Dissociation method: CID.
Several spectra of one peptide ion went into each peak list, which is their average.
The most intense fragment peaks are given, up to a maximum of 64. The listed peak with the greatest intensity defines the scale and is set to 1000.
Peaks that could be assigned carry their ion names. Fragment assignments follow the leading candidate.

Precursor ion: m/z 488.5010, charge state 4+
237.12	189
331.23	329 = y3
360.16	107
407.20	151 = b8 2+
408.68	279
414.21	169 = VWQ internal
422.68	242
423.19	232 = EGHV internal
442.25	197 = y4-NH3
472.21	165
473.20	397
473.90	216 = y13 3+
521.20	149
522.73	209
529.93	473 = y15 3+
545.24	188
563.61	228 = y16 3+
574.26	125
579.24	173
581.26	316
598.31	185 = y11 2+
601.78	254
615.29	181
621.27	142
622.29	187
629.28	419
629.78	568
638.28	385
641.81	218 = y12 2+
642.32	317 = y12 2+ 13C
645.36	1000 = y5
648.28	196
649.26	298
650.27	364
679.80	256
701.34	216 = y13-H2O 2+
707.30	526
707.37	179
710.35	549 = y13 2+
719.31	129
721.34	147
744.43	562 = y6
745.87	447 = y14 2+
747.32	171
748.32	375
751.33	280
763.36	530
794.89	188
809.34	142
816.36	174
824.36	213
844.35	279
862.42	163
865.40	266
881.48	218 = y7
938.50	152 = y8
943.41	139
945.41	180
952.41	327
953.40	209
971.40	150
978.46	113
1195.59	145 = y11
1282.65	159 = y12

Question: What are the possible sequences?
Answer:
- VYTPAHSGAEGHVWQLAK - firm, 99%

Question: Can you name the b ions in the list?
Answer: b8.

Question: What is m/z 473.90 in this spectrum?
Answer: The ion at m/z 473.90 is y13 3+, corresponding to the last 13 residues (HSGAEGHVWQLAK), charge 3+.

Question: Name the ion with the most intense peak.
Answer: The peak at m/z 645.36 comes from y5, that is, the last 5 residues (WQLAK), charge 1+.